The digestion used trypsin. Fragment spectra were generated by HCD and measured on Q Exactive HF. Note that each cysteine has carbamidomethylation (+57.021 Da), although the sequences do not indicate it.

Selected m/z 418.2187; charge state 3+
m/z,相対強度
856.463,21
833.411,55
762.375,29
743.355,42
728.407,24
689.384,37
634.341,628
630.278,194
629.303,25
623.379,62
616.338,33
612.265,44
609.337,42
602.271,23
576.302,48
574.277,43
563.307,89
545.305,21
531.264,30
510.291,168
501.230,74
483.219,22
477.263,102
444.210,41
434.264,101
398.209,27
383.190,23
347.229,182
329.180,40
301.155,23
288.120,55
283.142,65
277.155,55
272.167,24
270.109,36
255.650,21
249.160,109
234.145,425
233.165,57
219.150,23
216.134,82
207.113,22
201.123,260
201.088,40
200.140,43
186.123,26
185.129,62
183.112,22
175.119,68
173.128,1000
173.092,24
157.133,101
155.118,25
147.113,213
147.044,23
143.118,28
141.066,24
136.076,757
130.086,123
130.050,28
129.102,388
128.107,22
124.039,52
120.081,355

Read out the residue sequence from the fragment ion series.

Precursor m/z 418.2187, charge 3+, neutral mass 1251.634 Da.

From the C-terminus, the y series, with water plus one proton (19.018) as its origin:
y1 147.113: +128.095 = K
y2 234.145: +87.032 = S
y3 347.229: +113.084 = L/I
y4 510.291: +163.062 = Y
y5 623.379: +113.088 = L/I
Step from the final y ion to the whole peptide (MH+): 629.26 = a stretch that the mass alone does not identify

With a proton (1.007) as the starting point, the b ladder from the N-terminus reads:
b2 200.140: +199.133 = a gap that could be A + K
b3 329.180: +129.040 = E
b4 444.210: +115.030 = D
b5 501.230: +57.020 = G
b6 630.278: +129.048 = E
b7 743.355: +113.077 = L/I

Together the steps give (199.133 Da)EDGELYLSK, with each open stretch written as its mass. I and L are not distinguished.

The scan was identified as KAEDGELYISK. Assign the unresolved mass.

KA accounts for the 199.133 gap (calc. 199.132).
Peptide mass: 1251.635 Da (calculated).

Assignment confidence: 99%
Peaks accounted for:
129.102: y1-H2O
130.086: y1-NH3
136.076: imm Y
147.113: y1
183.112: b2-NH3
200.140: b2
216.134: y2-H2O
234.145: y2
255.650: y4++
329.180: b3
347.229: y3
444.210: b4
483.219: b5-H2O
501.230: b5
510.291: y4
612.265: b6-H2O
623.379: y5
630.278: b6
743.355: b7